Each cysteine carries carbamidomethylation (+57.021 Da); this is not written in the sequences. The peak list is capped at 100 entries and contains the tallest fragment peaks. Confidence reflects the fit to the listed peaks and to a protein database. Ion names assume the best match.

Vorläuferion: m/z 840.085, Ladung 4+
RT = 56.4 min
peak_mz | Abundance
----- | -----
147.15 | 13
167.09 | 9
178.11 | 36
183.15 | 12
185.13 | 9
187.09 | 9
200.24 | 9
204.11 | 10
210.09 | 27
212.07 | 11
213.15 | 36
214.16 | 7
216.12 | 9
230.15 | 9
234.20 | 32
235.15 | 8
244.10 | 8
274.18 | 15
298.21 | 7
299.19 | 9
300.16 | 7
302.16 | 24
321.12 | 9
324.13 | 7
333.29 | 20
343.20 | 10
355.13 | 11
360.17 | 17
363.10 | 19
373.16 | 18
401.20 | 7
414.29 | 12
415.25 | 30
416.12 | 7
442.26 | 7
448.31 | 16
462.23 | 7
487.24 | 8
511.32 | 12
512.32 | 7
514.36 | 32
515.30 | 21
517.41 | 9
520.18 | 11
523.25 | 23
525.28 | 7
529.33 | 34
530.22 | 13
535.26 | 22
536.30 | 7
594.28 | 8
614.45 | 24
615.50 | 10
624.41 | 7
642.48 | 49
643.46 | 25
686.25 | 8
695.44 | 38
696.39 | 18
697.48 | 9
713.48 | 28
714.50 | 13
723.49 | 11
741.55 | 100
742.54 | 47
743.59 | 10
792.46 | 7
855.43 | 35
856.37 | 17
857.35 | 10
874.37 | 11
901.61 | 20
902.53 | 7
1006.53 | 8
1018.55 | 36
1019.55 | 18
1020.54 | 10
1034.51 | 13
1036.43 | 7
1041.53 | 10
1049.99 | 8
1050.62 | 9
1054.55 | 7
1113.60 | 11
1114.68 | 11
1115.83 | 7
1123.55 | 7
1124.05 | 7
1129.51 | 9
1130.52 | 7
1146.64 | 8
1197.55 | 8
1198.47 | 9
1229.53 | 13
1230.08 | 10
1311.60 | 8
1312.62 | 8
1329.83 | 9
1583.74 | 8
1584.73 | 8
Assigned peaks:
* 147.15 = y1
* 234.20 = y2
* 333.29 = y3
* 448.31 = y4
* 535.26 = y5
* 695.44 = y6
* 855.43 = y7
* 1018.55 = y8
* 1146.64 = y9
* 1583.74 = y12
* 792.46 = y12 2+
* 343.20 = b3
* 414.29 = b4
* 529.33 = b5
* 642.48 = b6
* 741.55 = b7
* 901.61 = b8
* 1113.60 = b10
* 517.41 = y5-H2O
* 1129.51 = y9-NH3
* 511.32 = b5-H2O
* 624.41 = b6-H2O
* 723.49 = b7-H2O
* 200.24 = a2
* 614.45 = a6
* 713.48 = a7
* 530.22 = b5 13C
* 536.30 = y5 13C
* 643.46 = b6 13C
* 696.39 = y6 13C
* 742.54 = b7 13C
* 856.37 = y7 13C
* 902.53 = b8 13C
* 1019.55 = y8 13C
* 1130.52 = y9-NH3 13C
* 1584.73 = y12 13C
Call: KVDADLVCPDFCCGHCYNQYCCSDVSK
ID confidence: secure, 99%
PTMs: only the fixed ones | Elemental formula: C137H205N39O48S6 | Monoisotopic mass: 3356.3123 Da | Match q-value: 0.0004 | Measured neutral mass: 3356.311 Da

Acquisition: Peptides were produced with trypsin as the protease. Ion dissociation was performed by HCD. Fragments were measured at unit resolution, so match them within 0.5 m/z.